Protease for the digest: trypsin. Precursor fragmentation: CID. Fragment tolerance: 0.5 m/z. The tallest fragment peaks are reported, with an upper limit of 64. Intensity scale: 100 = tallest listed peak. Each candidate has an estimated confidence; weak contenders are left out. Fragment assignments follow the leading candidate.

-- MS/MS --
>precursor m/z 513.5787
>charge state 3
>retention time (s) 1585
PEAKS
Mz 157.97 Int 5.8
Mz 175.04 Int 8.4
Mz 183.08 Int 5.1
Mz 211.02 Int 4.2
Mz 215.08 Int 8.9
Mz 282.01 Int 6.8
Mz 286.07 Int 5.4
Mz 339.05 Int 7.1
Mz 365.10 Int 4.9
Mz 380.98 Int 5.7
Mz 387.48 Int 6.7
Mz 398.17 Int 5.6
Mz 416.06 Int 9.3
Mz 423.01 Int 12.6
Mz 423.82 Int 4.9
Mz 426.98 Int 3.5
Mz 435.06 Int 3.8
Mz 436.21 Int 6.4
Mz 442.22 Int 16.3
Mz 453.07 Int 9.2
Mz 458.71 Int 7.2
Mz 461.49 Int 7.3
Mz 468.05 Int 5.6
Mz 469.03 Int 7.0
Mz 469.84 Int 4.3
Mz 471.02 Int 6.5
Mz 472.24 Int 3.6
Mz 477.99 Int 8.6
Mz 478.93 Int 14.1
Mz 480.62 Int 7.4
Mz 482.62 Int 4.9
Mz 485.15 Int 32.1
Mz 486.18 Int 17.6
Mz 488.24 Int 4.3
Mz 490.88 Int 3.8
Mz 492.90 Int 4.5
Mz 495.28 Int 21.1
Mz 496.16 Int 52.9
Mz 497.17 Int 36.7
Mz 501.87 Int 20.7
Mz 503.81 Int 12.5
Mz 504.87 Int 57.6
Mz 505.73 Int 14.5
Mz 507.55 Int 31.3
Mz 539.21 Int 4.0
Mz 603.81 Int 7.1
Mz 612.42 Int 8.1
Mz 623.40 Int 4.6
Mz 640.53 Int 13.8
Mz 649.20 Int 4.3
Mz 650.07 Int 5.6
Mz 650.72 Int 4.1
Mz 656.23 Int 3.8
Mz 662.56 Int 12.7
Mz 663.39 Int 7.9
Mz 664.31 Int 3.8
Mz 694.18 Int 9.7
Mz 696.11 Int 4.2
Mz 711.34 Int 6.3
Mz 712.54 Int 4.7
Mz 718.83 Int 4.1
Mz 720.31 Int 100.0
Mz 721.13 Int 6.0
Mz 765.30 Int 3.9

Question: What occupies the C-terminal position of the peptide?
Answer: Lysine, symbol K.

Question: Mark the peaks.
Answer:
215.08 → b2
423.01 → b8++
435.06 → b4-H2O
442.22 → y12+++
453.07 → b4
507.55 → precursor-H2O+++
612.42 → y11++
662.56 → y12++
694.18 → y6
720.31 → y13++
765.30 → y7

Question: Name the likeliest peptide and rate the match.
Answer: VDTHIHAAACMNQK (99%)

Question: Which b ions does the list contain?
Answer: b2, b4 and b8.

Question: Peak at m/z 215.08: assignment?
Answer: m/z 215.08 is labelled b2, which refers to the first 2 residues (VD), charge 1+.

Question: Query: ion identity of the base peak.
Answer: The peak at m/z 720.31 is assigned to y13++, which represents the last 13 residues (DTHIHAAACMNQK), charge 2+.

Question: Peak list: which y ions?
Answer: y6, y7, y11, y12 and y13.